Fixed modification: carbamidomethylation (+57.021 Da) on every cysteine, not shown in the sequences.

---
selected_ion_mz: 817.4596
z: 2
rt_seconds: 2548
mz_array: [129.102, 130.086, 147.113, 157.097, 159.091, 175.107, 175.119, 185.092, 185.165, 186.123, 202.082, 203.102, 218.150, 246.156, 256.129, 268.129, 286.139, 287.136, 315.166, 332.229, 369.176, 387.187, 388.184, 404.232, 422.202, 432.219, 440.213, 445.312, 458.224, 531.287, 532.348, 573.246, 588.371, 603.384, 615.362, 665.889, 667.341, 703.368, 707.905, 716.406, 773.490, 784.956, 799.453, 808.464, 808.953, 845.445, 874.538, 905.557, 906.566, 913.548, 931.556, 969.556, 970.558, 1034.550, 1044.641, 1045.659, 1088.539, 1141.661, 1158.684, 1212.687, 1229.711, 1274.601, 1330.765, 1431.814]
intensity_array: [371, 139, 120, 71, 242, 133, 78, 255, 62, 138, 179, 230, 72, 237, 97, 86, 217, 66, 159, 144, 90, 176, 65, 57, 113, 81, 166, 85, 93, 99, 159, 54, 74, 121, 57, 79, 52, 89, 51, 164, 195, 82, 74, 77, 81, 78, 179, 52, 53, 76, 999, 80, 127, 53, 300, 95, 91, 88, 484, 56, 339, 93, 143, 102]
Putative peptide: TTTTANLGTGLASLGKK
Confidence: secure, 99%
Mods: none
Theoretical neutral mass: 1632.9046 Da
Mass error: -0.0 ppm
Bond coverage: 13 of 16
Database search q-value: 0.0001
Observed mass: 1632.905 Da
Identified fragments:
y1-18: 129.10
y1-17: 130.09
y1: 147.11
a2: 175.11
b2-18: 185.09
internal GK: 186.12
b2: 203.10
b3-18: 286.14
internal TAN: 287.14
y3: 332.23
b4-18: 387.19
internal TTAN: 388.18
y4: 445.31
b5-18: 458.22
y5: 532.35
b6-17: 573.25
y6: 603.38
y13^2: 615.36
y14^2: 665.89
b7: 703.37
y15-17^2: 707.91
y15^2: 716.41
y8: 773.49
precursor-18^2: 808.46
precursor-17^2: 808.95
y9: 874.54
y10-18: 913.55
y10: 931.56
y11: 1044.64
y12-17: 1141.66
y12: 1158.68
y13-17: 1212.69
y13: 1229.71
y14: 1330.77
y15: 1431.81

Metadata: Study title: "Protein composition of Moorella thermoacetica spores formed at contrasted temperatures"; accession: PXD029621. Sampled organism(s): Moorella thermoacetica ATCC 39073. Sample details: strain: ATCC 39073; material: spores; treatment: sporulation at 55 °C; medium: meat liver agar; extract: total spore protein extract. The protease used was trypsin. Acquisition: HCD on Exactive Plus.